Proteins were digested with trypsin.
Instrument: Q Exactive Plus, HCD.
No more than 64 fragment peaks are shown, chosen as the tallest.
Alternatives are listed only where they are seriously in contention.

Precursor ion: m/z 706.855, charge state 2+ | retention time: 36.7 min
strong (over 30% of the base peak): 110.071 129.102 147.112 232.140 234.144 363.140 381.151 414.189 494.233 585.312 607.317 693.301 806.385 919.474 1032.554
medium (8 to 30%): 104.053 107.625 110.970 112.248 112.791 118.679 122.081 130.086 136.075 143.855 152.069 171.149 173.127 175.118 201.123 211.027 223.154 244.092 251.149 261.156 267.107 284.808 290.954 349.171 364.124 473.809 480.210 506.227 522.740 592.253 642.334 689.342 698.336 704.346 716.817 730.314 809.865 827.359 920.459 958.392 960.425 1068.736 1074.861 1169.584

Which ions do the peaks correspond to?
147.112 y(1)
234.144 y(2)
349.171 y(3)
592.253 y(6)
693.301 y(7)
806.385 y(8)
919.474 y(9)
1032.554 y(10)
585.312 y(11)^2
244.092 b(2)
381.151 b(3)
494.233 b(4)
607.317 b(5)
129.102 y(1)-H2O
130.086 y(1)-NH3
363.140 b(3)-H2O
364.124 b(3)-NH3
698.336 precursor-NH3^2
223.154 internal HI-CO
251.149 internal HI
267.107 internal EH
110.071 imm. H

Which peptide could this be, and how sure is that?
* NEHIIITAGDDSK (99%)

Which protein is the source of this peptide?
EIPR1-like beta-propeller domain-containing protein (AXG93_406s1680, A0A176VBC4), residues 227 to 239; it is shared, with other genes numbering 1.

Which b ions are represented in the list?
b2, b3, b4 and b5.

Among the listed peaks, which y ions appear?
y1, y2, y3, y6, y7, y8, y9, y10 and y11.

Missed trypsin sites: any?
None present.